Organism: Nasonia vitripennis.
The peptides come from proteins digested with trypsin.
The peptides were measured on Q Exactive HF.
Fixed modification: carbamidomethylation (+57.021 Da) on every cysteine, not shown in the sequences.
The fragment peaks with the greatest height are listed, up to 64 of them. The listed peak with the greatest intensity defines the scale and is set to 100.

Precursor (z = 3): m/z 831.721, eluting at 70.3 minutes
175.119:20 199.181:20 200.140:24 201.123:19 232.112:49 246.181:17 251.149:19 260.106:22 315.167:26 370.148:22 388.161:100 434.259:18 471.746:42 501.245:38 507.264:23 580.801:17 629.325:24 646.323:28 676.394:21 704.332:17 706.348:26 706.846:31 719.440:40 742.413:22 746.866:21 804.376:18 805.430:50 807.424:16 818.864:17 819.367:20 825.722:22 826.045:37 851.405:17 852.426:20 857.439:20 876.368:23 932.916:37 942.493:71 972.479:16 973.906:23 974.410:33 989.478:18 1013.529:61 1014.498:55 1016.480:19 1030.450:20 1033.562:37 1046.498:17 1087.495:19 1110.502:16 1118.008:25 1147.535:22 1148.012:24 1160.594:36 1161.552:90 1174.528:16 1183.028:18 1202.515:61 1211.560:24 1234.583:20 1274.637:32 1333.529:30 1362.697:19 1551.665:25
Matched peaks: 200.140 b2, 201.123 int LS, 315.167 b3, 434.259 y4, 471.746 y8++, 507.264 y9++, 580.801 y10++, 629.325 b6, 646.323 y11++, 676.394 y6, 742.413 b7, 805.430 y7, 818.864 y14++, 819.367 y14++ 13C, 825.722 parent-H2O+++, 826.045 parent-NH3+++, 857.439 b8, 876.368 y15++, 932.916 y16++, 942.493 y8, 972.479 b9, 973.906 b17++, 974.410 b17++ 13C, 1013.529 y9, 1030.450 b18++, 1046.498 y18++, 1087.495 b10, 1160.594 y10, 1174.528 y21-NH3++, 1183.028 y21++, 1202.515 b11, 1551.665 b14
Putative peptide: KADSNLLDDDDMFAHEELSSLK [99%]
Modifications: none; Chemical formula: C105H165N27O41S; Calculated mass: 2492.1377 Da; Observed mass: 2492.141 Da; Order not shown by the fragments: N5-L6, S19-K22